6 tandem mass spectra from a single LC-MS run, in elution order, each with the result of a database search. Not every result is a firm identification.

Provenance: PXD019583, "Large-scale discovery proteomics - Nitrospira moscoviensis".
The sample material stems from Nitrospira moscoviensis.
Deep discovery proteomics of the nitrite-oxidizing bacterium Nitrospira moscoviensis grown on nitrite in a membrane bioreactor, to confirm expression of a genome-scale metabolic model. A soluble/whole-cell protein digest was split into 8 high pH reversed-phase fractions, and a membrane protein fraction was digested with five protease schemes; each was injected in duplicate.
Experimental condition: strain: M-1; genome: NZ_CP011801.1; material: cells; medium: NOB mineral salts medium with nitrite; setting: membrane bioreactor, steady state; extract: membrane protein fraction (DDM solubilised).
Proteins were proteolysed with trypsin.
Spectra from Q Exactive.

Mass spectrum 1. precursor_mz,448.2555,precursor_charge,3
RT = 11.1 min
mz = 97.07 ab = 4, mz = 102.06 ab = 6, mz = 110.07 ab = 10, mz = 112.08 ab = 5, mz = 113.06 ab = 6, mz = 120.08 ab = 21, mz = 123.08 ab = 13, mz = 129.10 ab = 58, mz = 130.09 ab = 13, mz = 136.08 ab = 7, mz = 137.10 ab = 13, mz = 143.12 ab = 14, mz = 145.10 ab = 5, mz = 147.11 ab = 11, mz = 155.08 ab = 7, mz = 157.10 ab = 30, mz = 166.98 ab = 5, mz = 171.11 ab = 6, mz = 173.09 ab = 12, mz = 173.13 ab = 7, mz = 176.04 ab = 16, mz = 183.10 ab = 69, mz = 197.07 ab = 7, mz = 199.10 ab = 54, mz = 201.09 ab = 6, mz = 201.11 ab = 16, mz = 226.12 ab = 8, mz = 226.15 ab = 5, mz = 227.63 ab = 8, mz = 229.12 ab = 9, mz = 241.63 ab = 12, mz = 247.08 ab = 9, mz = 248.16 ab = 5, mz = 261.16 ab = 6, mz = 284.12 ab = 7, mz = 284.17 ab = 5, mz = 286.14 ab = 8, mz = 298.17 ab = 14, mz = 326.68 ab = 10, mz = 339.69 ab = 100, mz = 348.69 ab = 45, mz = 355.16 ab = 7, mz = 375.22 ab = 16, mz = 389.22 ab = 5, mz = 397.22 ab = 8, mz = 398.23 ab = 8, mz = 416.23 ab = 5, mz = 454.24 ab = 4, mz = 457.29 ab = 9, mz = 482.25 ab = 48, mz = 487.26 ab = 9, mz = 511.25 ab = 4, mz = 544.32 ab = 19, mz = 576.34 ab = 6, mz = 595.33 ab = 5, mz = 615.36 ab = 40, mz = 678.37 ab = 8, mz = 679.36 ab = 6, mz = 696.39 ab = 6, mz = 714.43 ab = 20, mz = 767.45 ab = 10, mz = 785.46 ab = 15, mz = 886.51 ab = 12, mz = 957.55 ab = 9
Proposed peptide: VGVEATAVASGPRK at M+1 [99%]
Elemental formula: C57H100N18O19 | Share of listed intensity explained: 27% | From protein: Putative Signal peptide peptidase SppA (NITMOv2_3323, A0A0K2GFI8) | Location: 168-181 | Residues whose order the peaks leave open: V1-G2, V3-E4, G11-R13
Peak identities:
mz = 97.07 ab = 4 label = ?, mz = 102.06 ab = 6 label = immonium E, mz = 110.07 ab = 10 label = ?, mz = 112.08 ab = 5 label = ?, mz = 113.06 ab = 6 label = ?, mz = 120.08 ab = 21 label = ?, mz = 123.08 ab = 13 label = ?, mz = 129.10 ab = 58 label = a2+, mz = 130.09 ab = 13 label = y1-NH3+, mz = 136.08 ab = 7 label = ?, mz = 137.10 ab = 13 label = ?, mz = 143.12 ab = 14 label = ?, mz = 145.10 ab = 5 label = ?, mz = 147.11 ab = 11 label = y1+, mz = 155.08 ab = 7 label = ?, mz = 157.10 ab = 30 label = b2+, mz = 166.98 ab = 5 label = ?, mz = 171.11 ab = 6 label = ?, mz = 173.09 ab = 12 label = ?, mz = 173.13 ab = 7 label = ?, mz = 176.04 ab = 16 label = ?, mz = 183.10 ab = 69 label = ?, mz = 197.07 ab = 7 label = ?, mz = 199.10 ab = 54 label = ?, mz = 201.09 ab = 6 label = ?, mz = 201.11 ab = 16 label = ?, mz = 226.12 ab = 8 label = ?, mz = 226.15 ab = 5 label = ?, mz = 227.63 ab = 8 label = ?, mz = 229.12 ab = 9 label = ?, mz = 241.63 ab = 12 label = ?, mz = 247.08 ab = 9 label = ?, mz = 248.16 ab = 5 label = ?, mz = 261.16 ab = 6 label = ?, mz = 284.12 ab = 7 label = ?, mz = 284.17 ab = 5 label = ?, mz = 286.14 ab = 8 label = int(GVE), mz = 298.17 ab = 14 label = ?, mz = 326.68 ab = 10 label = ?, mz = 339.69 ab = 100 label = ?, mz = 348.69 ab = 45 label = ?, mz = 355.16 ab = 7 label = ?, mz = 375.22 ab = 16 label = ?, mz = 389.22 ab = 5 label = ?, mz = 397.22 ab = 8 label = ?, mz = 398.23 ab = 8 label = ?, mz = 416.23 ab = 5 label = ?, mz = 454.24 ab = 4 label = ?, mz = 457.29 ab = 9 label = y4+, mz = 482.25 ab = 48 label = ?, mz = 487.26 ab = 9 label = ?, mz = 511.25 ab = 4 label = ?, mz = 544.32 ab = 19 label = y5+, mz = 576.34 ab = 6 label = ?, mz = 595.33 ab = 5 label = ?, mz = 615.36 ab = 40 label = y6+, mz = 678.37 ab = 8 label = ?, mz = 679.36 ab = 6 label = ?, mz = 696.39 ab = 6 label = ?, mz = 714.43 ab = 20 label = y7+, mz = 767.45 ab = 10 label = y8-H2O+, mz = 785.46 ab = 15 label = y8+, mz = 886.51 ab = 12 label = y9+, mz = 957.55 ab = 9 label = y10+

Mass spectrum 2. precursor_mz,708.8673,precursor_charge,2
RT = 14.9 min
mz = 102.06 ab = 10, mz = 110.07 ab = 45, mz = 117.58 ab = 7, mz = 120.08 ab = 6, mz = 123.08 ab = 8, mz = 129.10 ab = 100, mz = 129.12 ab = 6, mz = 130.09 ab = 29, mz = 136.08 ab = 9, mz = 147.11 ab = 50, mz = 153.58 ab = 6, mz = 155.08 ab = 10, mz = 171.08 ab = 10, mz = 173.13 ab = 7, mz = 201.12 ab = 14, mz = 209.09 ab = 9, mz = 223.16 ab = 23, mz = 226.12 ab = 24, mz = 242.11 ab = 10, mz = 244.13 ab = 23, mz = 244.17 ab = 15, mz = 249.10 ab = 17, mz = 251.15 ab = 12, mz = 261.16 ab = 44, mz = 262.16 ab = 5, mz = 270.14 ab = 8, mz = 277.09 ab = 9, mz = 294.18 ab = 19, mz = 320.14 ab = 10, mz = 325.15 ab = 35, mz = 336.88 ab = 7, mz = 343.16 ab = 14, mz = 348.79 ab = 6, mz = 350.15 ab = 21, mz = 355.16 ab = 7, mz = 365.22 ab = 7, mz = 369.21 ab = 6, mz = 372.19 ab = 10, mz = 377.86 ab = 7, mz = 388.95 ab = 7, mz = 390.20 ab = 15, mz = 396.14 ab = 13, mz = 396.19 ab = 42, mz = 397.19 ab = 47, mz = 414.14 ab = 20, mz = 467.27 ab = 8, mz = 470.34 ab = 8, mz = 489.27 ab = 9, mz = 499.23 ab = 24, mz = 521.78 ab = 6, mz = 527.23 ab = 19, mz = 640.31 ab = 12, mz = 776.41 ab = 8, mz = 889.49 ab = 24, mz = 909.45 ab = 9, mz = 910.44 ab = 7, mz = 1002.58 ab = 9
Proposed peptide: M[Oxidation]EHIISVTVENK at M+1 [99%]
Elemental formula: C60H102N16O21S | Share of listed intensity explained: 58% | From protein: Acetolactate synthase small subunit (ilvH, A0A0K2G8V2) | Location: 1-12 | Residues whose order the peaks leave open: M1-E2, S6-T8
Peak identities:
mz = 102.06 ab = 10 label = immonium E, mz = 110.07 ab = 45 label = immonium H, mz = 117.58 ab = 7 label = ?, mz = 120.08 ab = 6 label = ?, mz = 123.08 ab = 8 label = ?, mz = 129.10 ab = 100 label = y1-H2O+, mz = 129.12 ab = 6 label = ?, mz = 130.09 ab = 29 label = y1-NH3+, mz = 136.08 ab = 9 label = ?, mz = 147.11 ab = 50 label = y1+, mz = 153.58 ab = 6 label = ?, mz = 155.08 ab = 10 label = ?, mz = 171.08 ab = 10 label = ?, mz = 173.13 ab = 7 label = ?, mz = 201.12 ab = 14 label = ?, mz = 209.09 ab = 9 label = ?, mz = 223.16 ab = 23 label = ?, mz = 226.12 ab = 24 label = ?, mz = 242.11 ab = 10 label = ?, mz = 244.13 ab = 23 label = y2-NH3+, mz = 244.17 ab = 15 label = ?, mz = 249.10 ab = 17 label = ?, mz = 251.15 ab = 12 label = ?, mz = 261.16 ab = 44 label = y2+, mz = 262.16 ab = 5 label = ?, mz = 270.14 ab = 8 label = ?, mz = 277.09 ab = 9 label = b2+, mz = 294.18 ab = 19 label = ?, mz = 320.14 ab = 10 label = ?, mz = 325.15 ab = 35 label = int(VEN-H2O), mz = 336.88 ab = 7 label = ?, mz = 343.16 ab = 14 label = int(VEN), mz = 348.79 ab = 6 label = ?, mz = 350.15 ab = 21 label = b3-CH4SO+, mz = 355.16 ab = 7 label = ?, mz = 365.22 ab = 7 label = ?, mz = 369.21 ab = 6 label = ?, mz = 372.19 ab = 10 label = y3-H2O+, mz = 377.86 ab = 7 label = ?, mz = 388.95 ab = 7 label = ?, mz = 390.20 ab = 15 label = y3+, mz = 396.14 ab = 13 label = b3-H2O+, mz = 396.19 ab = 42 label = ?, mz = 397.19 ab = 47 label = ?, mz = 414.14 ab = 20 label = b3+, mz = 467.27 ab = 8 label = ?, mz = 470.34 ab = 8 label = ?, mz = 489.27 ab = 9 label = y4+, mz = 499.23 ab = 24 label = a4+, mz = 521.78 ab = 6 label = ?, mz = 527.23 ab = 19 label = b4+, mz = 640.31 ab = 12 label = b5+, mz = 776.41 ab = 8 label = y7+, mz = 889.49 ab = 24 label = y8+, mz = 909.45 ab = 9 label = b8-H2O+, mz = 910.44 ab = 7 label = ?, mz = 1002.58 ab = 9 label = y9+

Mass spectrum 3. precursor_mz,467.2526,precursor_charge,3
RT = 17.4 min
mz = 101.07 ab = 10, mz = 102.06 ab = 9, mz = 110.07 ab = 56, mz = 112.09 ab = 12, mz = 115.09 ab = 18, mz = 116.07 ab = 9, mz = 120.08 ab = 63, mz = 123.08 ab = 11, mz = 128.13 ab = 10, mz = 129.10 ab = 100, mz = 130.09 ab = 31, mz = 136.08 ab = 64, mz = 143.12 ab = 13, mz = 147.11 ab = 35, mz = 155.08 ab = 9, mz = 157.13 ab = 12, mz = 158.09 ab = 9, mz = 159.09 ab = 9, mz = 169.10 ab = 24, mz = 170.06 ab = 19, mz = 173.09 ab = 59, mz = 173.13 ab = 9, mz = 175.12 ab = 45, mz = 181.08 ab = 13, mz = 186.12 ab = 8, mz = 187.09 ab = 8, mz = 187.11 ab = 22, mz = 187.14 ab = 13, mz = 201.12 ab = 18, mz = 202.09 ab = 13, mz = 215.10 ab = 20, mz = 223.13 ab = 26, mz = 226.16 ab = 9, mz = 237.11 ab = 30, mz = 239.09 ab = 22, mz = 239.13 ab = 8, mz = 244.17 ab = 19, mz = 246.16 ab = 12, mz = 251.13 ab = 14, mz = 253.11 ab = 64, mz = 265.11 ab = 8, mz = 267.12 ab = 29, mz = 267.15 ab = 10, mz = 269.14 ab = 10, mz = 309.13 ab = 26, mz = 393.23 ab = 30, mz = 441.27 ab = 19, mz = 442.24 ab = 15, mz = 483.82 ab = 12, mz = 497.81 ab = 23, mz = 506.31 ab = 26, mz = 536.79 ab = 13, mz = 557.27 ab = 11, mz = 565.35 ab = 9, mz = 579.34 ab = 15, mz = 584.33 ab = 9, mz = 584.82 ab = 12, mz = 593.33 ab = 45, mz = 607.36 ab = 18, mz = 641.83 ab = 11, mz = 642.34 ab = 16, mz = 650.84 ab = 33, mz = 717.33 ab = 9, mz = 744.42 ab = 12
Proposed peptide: VDLGRDHTLFAR [99%]
Elemental formula: C61H98N20O18 | Share of listed intensity explained: 33% | From protein: Large ribosomal subunit protein bL27 (rpmA, A0A0K2G8Y6) | Location: 51-62 | Residues whose order the peaks leave open: G4-D6
Peak identities:
mz = 101.07 ab = 10 label = ?, mz = 102.06 ab = 9 label = ?, mz = 110.07 ab = 56 label = immonium H, mz = 112.09 ab = 12 label = immonium R-NH3, mz = 115.09 ab = 18 label = ?, mz = 116.07 ab = 9 label = ?, mz = 120.08 ab = 63 label = immonium F, mz = 123.08 ab = 11 label = ?, mz = 128.13 ab = 10 label = ?, mz = 129.10 ab = 100 label = ?, mz = 130.09 ab = 31 label = ?, mz = 136.08 ab = 64 label = ?, mz = 143.12 ab = 13 label = ?, mz = 147.11 ab = 35 label = ?, mz = 155.08 ab = 9 label = ?, mz = 157.13 ab = 12 label = ?, mz = 158.09 ab = 9 label = y1-NH3+, mz = 159.09 ab = 9 label = ?, mz = 169.10 ab = 24 label = ?, mz = 170.06 ab = 19 label = ?, mz = 173.09 ab = 59 label = ?, mz = 173.13 ab = 9 label = ?, mz = 175.12 ab = 45 label = y1+, mz = 181.08 ab = 13 label = ?, mz = 186.12 ab = 8 label = ?, mz = 187.09 ab = 8 label = ?, mz = 187.11 ab = 22 label = a2+, mz = 187.14 ab = 13 label = ?, mz = 201.12 ab = 18 label = ?, mz = 202.09 ab = 13 label = ?, mz = 215.10 ab = 20 label = b2+, mz = 223.13 ab = 26 label = ?, mz = 226.16 ab = 9 label = ?, mz = 237.11 ab = 30 label = ?, mz = 239.09 ab = 22 label = ?, mz = 239.13 ab = 8 label = ?, mz = 244.17 ab = 19 label = ?, mz = 246.16 ab = 12 label = y2+, mz = 251.13 ab = 14 label = ?, mz = 253.11 ab = 64 label = ?, mz = 265.11 ab = 8 label = ?, mz = 267.12 ab = 29 label = ?, mz = 267.15 ab = 10 label = ?, mz = 269.14 ab = 10 label = ?, mz = 309.13 ab = 26 label = ?, mz = 393.23 ab = 30 label = y3+, mz = 441.27 ab = 19 label = ?, mz = 442.24 ab = 15 label = int(DLGR), mz = 483.82 ab = 12 label = ?, mz = 497.81 ab = 23 label = ?, mz = 506.31 ab = 26 label = y4+, mz = 536.79 ab = 13 label = y9++, mz = 557.27 ab = 11 label = ?, mz = 565.35 ab = 9 label = ?, mz = 579.34 ab = 15 label = ?, mz = 584.33 ab = 9 label = y10-H2O++, mz = 584.82 ab = 12 label = y10-NH3++, mz = 593.33 ab = 45 label = y10++, mz = 607.36 ab = 18 label = y5+, mz = 641.83 ab = 11 label = ?, mz = 642.34 ab = 16 label = ?, mz = 650.84 ab = 33 label = y11++, mz = 717.33 ab = 9 label = ?, mz = 744.42 ab = 12 label = y6+

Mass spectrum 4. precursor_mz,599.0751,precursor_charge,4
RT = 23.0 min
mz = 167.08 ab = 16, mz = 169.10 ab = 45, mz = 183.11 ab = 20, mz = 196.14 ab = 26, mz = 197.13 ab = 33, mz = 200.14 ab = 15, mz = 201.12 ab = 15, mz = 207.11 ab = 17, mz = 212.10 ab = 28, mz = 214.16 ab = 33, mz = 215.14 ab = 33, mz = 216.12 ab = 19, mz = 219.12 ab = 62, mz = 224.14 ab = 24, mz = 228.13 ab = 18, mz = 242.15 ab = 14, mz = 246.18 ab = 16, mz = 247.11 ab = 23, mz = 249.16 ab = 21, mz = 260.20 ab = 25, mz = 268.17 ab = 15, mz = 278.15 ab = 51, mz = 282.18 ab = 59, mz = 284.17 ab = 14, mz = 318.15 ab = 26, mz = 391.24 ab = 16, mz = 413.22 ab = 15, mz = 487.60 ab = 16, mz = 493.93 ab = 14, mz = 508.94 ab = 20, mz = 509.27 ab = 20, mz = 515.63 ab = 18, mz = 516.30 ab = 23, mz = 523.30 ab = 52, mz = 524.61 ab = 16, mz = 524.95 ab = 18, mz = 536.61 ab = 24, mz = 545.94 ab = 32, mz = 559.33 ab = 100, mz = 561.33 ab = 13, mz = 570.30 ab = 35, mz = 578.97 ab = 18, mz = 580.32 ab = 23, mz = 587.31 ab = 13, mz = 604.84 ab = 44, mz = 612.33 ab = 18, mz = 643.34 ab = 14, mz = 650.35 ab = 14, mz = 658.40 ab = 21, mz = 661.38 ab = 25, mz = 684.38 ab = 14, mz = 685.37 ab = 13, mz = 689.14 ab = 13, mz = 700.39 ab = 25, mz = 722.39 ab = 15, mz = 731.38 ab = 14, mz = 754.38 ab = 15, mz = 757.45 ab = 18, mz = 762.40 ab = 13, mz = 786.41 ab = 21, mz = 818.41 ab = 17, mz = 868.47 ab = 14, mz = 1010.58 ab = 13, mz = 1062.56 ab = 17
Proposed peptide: FRPRLRDM[Oxidation]YQQQVVPALMK at M+1 [70%]
Peak identities:
mz = 167.08 ab = 16 label = ?, mz = 169.10 ab = 45 label = ?, mz = 183.11 ab = 20 label = ?, mz = 196.14 ab = 26 label = ?, mz = 197.13 ab = 33 label = ?, mz = 200.14 ab = 15 label = ?, mz = 201.12 ab = 15 label = ?, mz = 207.11 ab = 17 label = ?, mz = 212.10 ab = 28 label = ?, mz = 214.16 ab = 33 label = ?, mz = 215.14 ab = 33 label = ?, mz = 216.12 ab = 19 label = ?, mz = 219.12 ab = 62 label = ?, mz = 224.14 ab = 24 label = b5+++, mz = 228.13 ab = 18 label = ?, mz = 242.15 ab = 14 label = ?, mz = 246.18 ab = 16 label = ?, mz = 247.11 ab = 23 label = ?, mz = 249.16 ab = 21 label = ?, mz = 260.20 ab = 25 label = ?, mz = 268.17 ab = 15 label = ?, mz = 278.15 ab = 51 label = y2+, mz = 282.18 ab = 59 label = ?, mz = 284.17 ab = 14 label = ?, mz = 318.15 ab = 26 label = ?, mz = 391.24 ab = 16 label = y3+, mz = 413.22 ab = 15 label = ?, mz = 487.60 ab = 16 label = ?, mz = 493.93 ab = 14 label = ?, mz = 508.94 ab = 20 label = ?, mz = 509.27 ab = 20 label = ?, mz = 515.63 ab = 18 label = ?, mz = 516.30 ab = 23 label = ?, mz = 523.30 ab = 52 label = ?, mz = 524.61 ab = 16 label = ?, mz = 524.95 ab = 18 label = ?, mz = 536.61 ab = 24 label = ?, mz = 545.94 ab = 32 label = b12+++, mz = 559.33 ab = 100 label = y5+, mz = 561.33 ab = 13 label = ?, mz = 570.30 ab = 35 label = ?, mz = 578.97 ab = 18 label = b13+++, mz = 580.32 ab = 23 label = ?, mz = 587.31 ab = 13 label = ?, mz = 604.84 ab = 44 label = ?, mz = 612.33 ab = 18 label = ?, mz = 643.34 ab = 14 label = ?, mz = 650.35 ab = 14 label = ?, mz = 658.40 ab = 21 label = y6+, mz = 661.38 ab = 25 label = ?, mz = 684.38 ab = 14 label = ?, mz = 685.37 ab = 13 label = ?, mz = 689.14 ab = 13 label = ?, mz = 700.39 ab = 25 label = ?, mz = 722.39 ab = 15 label = ?, mz = 731.38 ab = 14 label = ?, mz = 754.38 ab = 15 label = b11++, mz = 757.45 ab = 18 label = ?, mz = 762.40 ab = 13 label = ?, mz = 786.41 ab = 21 label = ?, mz = 818.41 ab = 17 label = b12++, mz = 868.47 ab = 14 label = ?, mz = 1010.58 ab = 13 label = ?, mz = 1062.56 ab = 17 label = ?

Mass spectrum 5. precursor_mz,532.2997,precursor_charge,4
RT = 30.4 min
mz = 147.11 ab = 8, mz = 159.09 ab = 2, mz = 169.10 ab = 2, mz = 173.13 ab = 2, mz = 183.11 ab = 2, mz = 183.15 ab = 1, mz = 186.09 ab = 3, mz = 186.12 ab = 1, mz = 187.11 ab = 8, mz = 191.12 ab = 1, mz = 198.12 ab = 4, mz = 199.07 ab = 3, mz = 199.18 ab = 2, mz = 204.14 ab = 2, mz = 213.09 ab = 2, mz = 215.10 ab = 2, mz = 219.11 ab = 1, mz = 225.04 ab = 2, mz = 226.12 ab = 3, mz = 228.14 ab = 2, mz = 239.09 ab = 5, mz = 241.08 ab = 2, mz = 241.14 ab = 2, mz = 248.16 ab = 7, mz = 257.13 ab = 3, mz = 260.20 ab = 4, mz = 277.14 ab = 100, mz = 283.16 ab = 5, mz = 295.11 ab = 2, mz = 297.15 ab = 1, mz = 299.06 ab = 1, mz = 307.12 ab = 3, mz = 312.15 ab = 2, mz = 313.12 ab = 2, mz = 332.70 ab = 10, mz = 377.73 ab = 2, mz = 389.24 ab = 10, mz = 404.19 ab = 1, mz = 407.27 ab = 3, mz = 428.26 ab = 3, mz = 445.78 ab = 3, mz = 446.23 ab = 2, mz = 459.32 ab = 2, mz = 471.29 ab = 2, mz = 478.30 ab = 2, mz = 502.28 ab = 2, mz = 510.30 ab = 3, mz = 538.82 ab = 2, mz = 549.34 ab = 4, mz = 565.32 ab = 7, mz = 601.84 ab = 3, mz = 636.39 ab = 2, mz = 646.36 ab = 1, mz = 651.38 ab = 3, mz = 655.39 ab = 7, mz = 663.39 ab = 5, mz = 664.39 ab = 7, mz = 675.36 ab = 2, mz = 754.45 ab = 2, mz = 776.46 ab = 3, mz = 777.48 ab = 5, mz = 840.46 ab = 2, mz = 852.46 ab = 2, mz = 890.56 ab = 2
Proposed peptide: RGITHVLLEGGSELNAAFLK at M+1 [99%]
Elemental formula: C95H157N27O28 | Share of listed intensity explained: 34% | From protein: Riboflavin biosynthesis protein RibD (ribD, A0A0K2GFG4) | Location: 267-286 | Residues whose order the peaks leave open: R1-T4, G11-E13
Peak identities:
mz = 147.11 ab = 8 label = y1+, mz = 159.09 ab = 2 label = ?, mz = 169.10 ab = 2 label = ?, mz = 173.13 ab = 2 label = ?, mz = 183.11 ab = 2 label = ?, mz = 183.15 ab = 1 label = ?, mz = 186.09 ab = 3 label = ?, mz = 186.12 ab = 1 label = ?, mz = 187.11 ab = 8 label = ?, mz = 191.12 ab = 1 label = ?, mz = 198.12 ab = 4 label = ?, mz = 199.07 ab = 3 label = ?, mz = 199.18 ab = 2 label = ?, mz = 204.14 ab = 2 label = y3++, mz = 213.09 ab = 2 label = ?, mz = 215.10 ab = 2 label = ?, mz = 219.11 ab = 1 label = ?, mz = 225.04 ab = 2 label = ?, mz = 226.12 ab = 3 label = ?, mz = 228.14 ab = 2 label = ?, mz = 239.09 ab = 5 label = ?, mz = 241.08 ab = 2 label = ?, mz = 241.14 ab = 2 label = ?, mz = 248.16 ab = 7 label = ?, mz = 257.13 ab = 3 label = int(NAA), mz = 260.20 ab = 4 label = y2+, mz = 277.14 ab = 100 label = ?, mz = 283.16 ab = 5 label = b5++, mz = 295.11 ab = 2 label = ?, mz = 297.15 ab = 1 label = ?, mz = 299.06 ab = 1 label = ?, mz = 307.12 ab = 3 label = ?, mz = 312.15 ab = 2 label = ?, mz = 313.12 ab = 2 label = ?, mz = 332.70 ab = 10 label = b6++, mz = 377.73 ab = 2 label = ?, mz = 389.24 ab = 10 label = b7++, mz = 404.19 ab = 1 label = int(NAAF), mz = 407.27 ab = 3 label = y3+, mz = 428.26 ab = 3 label = b4+, mz = 445.78 ab = 3 label = b8++, mz = 446.23 ab = 2 label = ?, mz = 459.32 ab = 2 label = ?, mz = 471.29 ab = 2 label = ?, mz = 478.30 ab = 2 label = y4+, mz = 502.28 ab = 2 label = ?, mz = 510.30 ab = 3 label = b9++, mz = 538.82 ab = 2 label = b10++, mz = 549.34 ab = 4 label = y5+, mz = 565.32 ab = 7 label = b5+, mz = 601.84 ab = 3 label = b12-H2O++, mz = 636.39 ab = 2 label = a6+, mz = 646.36 ab = 1 label = y6-NH3+, mz = 651.38 ab = 3 label = ?, mz = 655.39 ab = 7 label = ?, mz = 663.39 ab = 5 label = y6+, mz = 664.39 ab = 7 label = b6+, mz = 675.36 ab = 2 label = b13++, mz = 754.45 ab = 2 label = ?, mz = 776.46 ab = 3 label = y7+, mz = 777.48 ab = 5 label = b7+, mz = 840.46 ab = 2 label = y16-H2O++, mz = 852.46 ab = 2 label = ?, mz = 890.56 ab = 2 label = b8+

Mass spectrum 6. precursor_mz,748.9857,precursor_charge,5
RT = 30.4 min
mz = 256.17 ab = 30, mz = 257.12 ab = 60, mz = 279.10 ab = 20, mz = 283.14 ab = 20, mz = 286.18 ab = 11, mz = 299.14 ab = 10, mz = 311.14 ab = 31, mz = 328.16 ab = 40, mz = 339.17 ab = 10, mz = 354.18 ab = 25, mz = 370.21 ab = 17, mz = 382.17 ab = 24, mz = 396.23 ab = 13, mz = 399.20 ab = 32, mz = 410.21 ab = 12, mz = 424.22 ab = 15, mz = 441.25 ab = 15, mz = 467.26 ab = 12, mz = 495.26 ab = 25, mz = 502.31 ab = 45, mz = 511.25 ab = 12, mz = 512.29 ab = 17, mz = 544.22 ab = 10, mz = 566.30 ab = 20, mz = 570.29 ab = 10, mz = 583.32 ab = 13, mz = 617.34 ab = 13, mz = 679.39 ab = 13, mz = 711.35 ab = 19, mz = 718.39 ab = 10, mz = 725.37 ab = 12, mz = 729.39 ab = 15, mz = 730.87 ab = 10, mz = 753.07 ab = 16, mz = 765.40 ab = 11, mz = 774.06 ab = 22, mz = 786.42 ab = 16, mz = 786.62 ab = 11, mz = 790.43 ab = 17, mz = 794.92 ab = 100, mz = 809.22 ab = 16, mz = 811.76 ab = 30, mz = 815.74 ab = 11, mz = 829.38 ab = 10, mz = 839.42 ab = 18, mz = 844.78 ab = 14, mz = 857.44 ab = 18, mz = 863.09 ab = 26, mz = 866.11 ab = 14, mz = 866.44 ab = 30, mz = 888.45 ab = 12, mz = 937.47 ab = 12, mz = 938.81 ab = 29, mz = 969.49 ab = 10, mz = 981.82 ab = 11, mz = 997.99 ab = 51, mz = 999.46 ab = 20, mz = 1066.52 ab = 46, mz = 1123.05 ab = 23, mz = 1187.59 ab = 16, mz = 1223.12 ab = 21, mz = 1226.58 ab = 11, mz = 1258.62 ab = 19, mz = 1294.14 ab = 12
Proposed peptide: AANAALALTEGGLAAAEIHGYADTRPVMANTTDAGRAK at M+1 [99%]
Elemental formula: C158H259N49O54S | Share of listed intensity explained: 62% | From protein: Putative Outer membrane protein, OmpA/MotB family (NITMOv2_0198, A0A0K2G6R5) | Location: 368-405 | Residues whose order the peaks leave open: A1-N3, L8-T9, G11-L13, Y21-D23, T24-T31, A34-K38
Peak identities:
mz = 256.17 ab = 30 label = int(AAL), mz = 257.12 ab = 60 label = b3+, mz = 279.10 ab = 20 label = ?, mz = 283.14 ab = 20 label = ?, mz = 286.18 ab = 11 label = int(ALT), mz = 299.14 ab = 10 label = ?, mz = 311.14 ab = 31 label = b4-NH3+, mz = 328.16 ab = 40 label = b4+, mz = 339.17 ab = 10 label = ?, mz = 354.18 ab = 25 label = ?, mz = 370.21 ab = 17 label = int(NAAL), mz = 382.17 ab = 24 label = b5-NH3+, mz = 396.23 ab = 13 label = ?, mz = 399.20 ab = 32 label = b5+, mz = 410.21 ab = 12 label = ?, mz = 424.22 ab = 15 label = ?, mz = 441.25 ab = 15 label = ?, mz = 467.26 ab = 12 label = ?, mz = 495.26 ab = 25 label = b6-NH3+, mz = 502.31 ab = 45 label = y5+, mz = 511.25 ab = 12 label = ?, mz = 512.29 ab = 17 label = b6+, mz = 544.22 ab = 10 label = ?, mz = 566.30 ab = 20 label = b7-NH3+, mz = 570.29 ab = 10 label = ?, mz = 583.32 ab = 13 label = b7+, mz = 617.34 ab = 13 label = y6+, mz = 679.39 ab = 13 label = b8-NH3+, mz = 711.35 ab = 19 label = y20+++, mz = 718.39 ab = 10 label = y7+, mz = 725.37 ab = 12 label = ?, mz = 729.39 ab = 15 label = ?, mz = 730.87 ab = 10 label = ?, mz = 753.07 ab = 16 label = ?, mz = 765.40 ab = 11 label = ?, mz = 774.06 ab = 22 label = ?, mz = 786.42 ab = 16 label = ?, mz = 786.62 ab = 11 label = ?, mz = 790.43 ab = 17 label = ?, mz = 794.92 ab = 100 label = y15++, mz = 809.22 ab = 16 label = ?, mz = 811.76 ab = 30 label = ?, mz = 815.74 ab = 11 label = y23+++, mz = 829.38 ab = 10 label = ?, mz = 839.42 ab = 18 label = y24+++, mz = 844.78 ab = 14 label = ?, mz = 857.44 ab = 18 label = ?, mz = 863.09 ab = 26 label = y25+++, mz = 866.11 ab = 14 label = ?, mz = 866.44 ab = 30 label = ?, mz = 888.45 ab = 12 label = ?, mz = 937.47 ab = 12 label = ?, mz = 938.81 ab = 29 label = y28+++, mz = 969.49 ab = 10 label = y18++, mz = 981.82 ab = 11 label = y29+++, mz = 997.99 ab = 51 label = y19++, mz = 999.46 ab = 20 label = ?, mz = 1066.52 ab = 46 label = y20++, mz = 1123.05 ab = 23 label = y21++, mz = 1187.59 ab = 16 label = y22++, mz = 1223.12 ab = 21 label = y23++, mz = 1226.58 ab = 11 label = ?, mz = 1258.62 ab = 19 label = y24++, mz = 1294.14 ab = 12 label = y25++